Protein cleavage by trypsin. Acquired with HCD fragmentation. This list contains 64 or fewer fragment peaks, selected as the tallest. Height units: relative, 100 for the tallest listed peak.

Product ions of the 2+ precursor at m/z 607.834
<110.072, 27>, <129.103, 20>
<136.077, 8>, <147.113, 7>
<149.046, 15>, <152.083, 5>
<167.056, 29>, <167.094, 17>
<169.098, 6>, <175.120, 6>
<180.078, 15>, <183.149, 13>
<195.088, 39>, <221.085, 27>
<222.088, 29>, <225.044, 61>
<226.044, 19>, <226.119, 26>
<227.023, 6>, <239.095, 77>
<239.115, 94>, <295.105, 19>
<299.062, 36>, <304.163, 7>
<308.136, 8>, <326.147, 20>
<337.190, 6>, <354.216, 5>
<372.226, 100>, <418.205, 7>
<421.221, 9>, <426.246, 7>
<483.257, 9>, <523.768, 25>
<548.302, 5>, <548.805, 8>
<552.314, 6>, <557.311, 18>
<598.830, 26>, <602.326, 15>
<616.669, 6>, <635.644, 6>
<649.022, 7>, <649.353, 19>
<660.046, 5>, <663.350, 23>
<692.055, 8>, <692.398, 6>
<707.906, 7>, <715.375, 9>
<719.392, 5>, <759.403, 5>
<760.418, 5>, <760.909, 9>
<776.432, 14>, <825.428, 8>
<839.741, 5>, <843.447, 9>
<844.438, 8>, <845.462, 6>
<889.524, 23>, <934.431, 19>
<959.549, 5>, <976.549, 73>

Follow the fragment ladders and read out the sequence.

Given a precursor m/z of 607.834 and a charge of 2+, the neutral mass equals 1213.653 Da.

With water plus a proton (19.018) as the starting point, the y ladder from the C-terminus reads:
y1 147.113: +128.095 = K
y3 372.226: +225.113 = a gap that could be P + Q
y5 663.350: +291.124 = a gap that could be Q + Y
y6 776.432: +113.082 = L/I
y7 889.524: +113.092 = L/I
y8 976.549: +87.025 = S
Step from the final y ion to the whole peptide (MH+): 238.11 = a gap that could be H + T

Take a proton (1.007) as the start and read the b series from the N-terminus:
b2 239.115: +238.108 = a gap that could be H + T
b3 326.147: +87.032 = S
b5 552.314: +226.167 = tentatively L/I + L/I
b6 715.375: +163.061 = Y
b7 843.447: +128.072 = Q
Difference between MH+ less water and the last b ion: 353.20 = residues not identified by this step

Putting the steps together: <238.108>SLLYQ<225.113>K. This is not a full sequence. Leu and Ile weigh the same, so both are written L.

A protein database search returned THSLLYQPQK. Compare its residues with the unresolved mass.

- TH: calculated 238.107, observed 238.108
- PQ: calculated 225.111, observed 225.113
Total: 1213.646 Da calculated, 1213.653 Da from the precursor.

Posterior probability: 99%
Identified fragments:
m/z 110.072: immonium H
m/z 129.103: y1-H2O
m/z 136.077: immonium Y
m/z 147.113: y1
m/z 226.119: int(QP)
m/z 239.115: b2
m/z 308.136: b3-H2O
m/z 326.147: b3
m/z 354.216: y3-H2O
m/z 372.226: y3
m/z 421.221: b4-H2O
m/z 483.257: y4-NH3
m/z 548.302: y9-H2O++
m/z 552.314: b5
m/z 557.311: y9++
m/z 598.830: prec-H2O++
m/z 663.350: y5
m/z 715.375: b6
m/z 759.403: y6-NH3
m/z 776.432: y6
m/z 825.428: b7-H2O
m/z 843.447: b7
m/z 889.524: y7
m/z 976.549: y8